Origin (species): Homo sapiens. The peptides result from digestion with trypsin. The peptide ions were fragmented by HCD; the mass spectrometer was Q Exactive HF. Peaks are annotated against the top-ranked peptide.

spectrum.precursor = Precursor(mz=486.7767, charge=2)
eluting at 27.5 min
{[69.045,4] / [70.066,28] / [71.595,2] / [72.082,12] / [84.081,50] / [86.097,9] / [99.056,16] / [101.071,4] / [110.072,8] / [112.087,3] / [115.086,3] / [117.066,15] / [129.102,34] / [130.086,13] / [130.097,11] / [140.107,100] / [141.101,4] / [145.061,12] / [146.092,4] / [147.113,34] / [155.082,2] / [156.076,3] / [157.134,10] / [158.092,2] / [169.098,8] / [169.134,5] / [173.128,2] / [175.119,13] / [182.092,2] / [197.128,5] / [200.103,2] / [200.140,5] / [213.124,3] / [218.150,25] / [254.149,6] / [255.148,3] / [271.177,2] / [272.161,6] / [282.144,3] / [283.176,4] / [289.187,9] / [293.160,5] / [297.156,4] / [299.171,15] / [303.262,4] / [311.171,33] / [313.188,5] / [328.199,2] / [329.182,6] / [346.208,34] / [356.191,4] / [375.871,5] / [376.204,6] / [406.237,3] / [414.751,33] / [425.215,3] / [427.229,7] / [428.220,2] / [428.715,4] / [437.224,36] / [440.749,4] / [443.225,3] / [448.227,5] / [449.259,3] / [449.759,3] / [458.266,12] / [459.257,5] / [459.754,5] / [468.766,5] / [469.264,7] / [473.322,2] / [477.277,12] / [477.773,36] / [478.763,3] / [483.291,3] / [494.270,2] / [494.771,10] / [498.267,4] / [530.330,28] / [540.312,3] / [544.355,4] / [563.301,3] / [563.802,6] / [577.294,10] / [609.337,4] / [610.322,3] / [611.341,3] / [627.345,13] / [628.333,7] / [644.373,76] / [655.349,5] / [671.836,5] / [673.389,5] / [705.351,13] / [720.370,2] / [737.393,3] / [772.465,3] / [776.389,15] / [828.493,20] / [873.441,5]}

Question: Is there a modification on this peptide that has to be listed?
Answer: Yes, the peptide is modified: propionylation on K3 and propionylation on K5.

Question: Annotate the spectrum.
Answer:
  147.113 y1
  218.150 y2
  289.187 y3
  346.208 y4
  530.330 y5
  644.373 y6
  828.493 y7
  414.751 y7++
  458.266 y8++
  145.061 b2
  329.182 b3
  443.225 b4
  627.345 b5
  129.102 y1-H2O
  130.086 y1-NH3
  200.140 y2-H2O
  271.177 y3-H2O
  272.161 y3-NH3
  328.199 y4-H2O
  406.237 y7-NH3++
  449.259 y8-H2O++
  311.171 b3-H2O
  425.215 b4-H2O
  609.337 b5-H2O
  610.322 b5-NH3
  737.393 b7-H2O
  117.066 a2
  477.773 parent-H2O++
  200.103 int GAA
  299.171 int K[Propionyl]N
  313.188 int K[Propionyl]GA
  356.191 int NK[Propionyl]G
  427.229 int NK[Propionyl]GA
  483.291 int K[Propionyl]NK[Propionyl]
  540.312 int K[Propionyl]NK[Propionyl]G
  84.081 imm K-NH3
  449.759 y8-H2O++ isotope

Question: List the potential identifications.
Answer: GSK[Propionyl]NK[Propionyl]GAAK
Estimated probability: 90%

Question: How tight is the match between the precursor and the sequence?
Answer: With a calculated m/z of 486.7773, the error comes to -1.2 ppm.

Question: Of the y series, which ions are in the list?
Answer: y1, y2, y3, y4, y5, y6, y7 and y8.

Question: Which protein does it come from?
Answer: High mobility group protein HMG-I/HMG-Y (HMGA1, P17096), residues 63 to 71.

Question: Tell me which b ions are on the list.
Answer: b2, b3, b4 and b5.